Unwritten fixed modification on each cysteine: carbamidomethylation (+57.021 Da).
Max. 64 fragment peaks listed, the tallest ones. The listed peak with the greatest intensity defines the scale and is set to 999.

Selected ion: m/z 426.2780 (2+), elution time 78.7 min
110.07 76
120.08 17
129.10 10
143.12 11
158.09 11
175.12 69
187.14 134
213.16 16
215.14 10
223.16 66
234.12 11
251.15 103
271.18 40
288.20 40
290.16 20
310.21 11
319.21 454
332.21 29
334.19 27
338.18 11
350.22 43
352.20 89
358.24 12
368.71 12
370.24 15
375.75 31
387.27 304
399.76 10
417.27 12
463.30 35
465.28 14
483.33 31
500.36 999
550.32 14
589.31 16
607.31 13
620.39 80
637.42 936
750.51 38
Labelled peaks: 110.07 = immonium H; 158.09 = y1-NH3; 175.12 = y1; 187.14 = int(TL-CO); 213.16 = int(LV); 215.14 = int(TL); 223.16 = a2; 251.15 = b2; 271.18 = y2-NH3; 288.20 = y2; 334.19 = b3-H2O; 352.20 = b3; 370.24 = y3-NH3; 387.27 = y3; 417.27 = p-H2O++; 483.33 = y4-NH3; 500.36 = y4
Proposed sequence: LHTLVLR
Reliability: leaning, 70%

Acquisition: The study's record names Homo sapiens and Toxoplasma gondii RH. Sample details: strain: RH AP2XII-1 mAID / AP2XI-2 mAID; material: infected human foreskin fibroblast cells; genotype: AP2XII-1 and AP2XI-2 conditional double knockdown (auxin-inducible degron); treatment: indole-3-acetic acid (AP2 depletion); time: 48 h; medium: DMEM with 10% fetal bovine serum. The protease here was trypsin. Spectra were acquired on Q Exactive HF.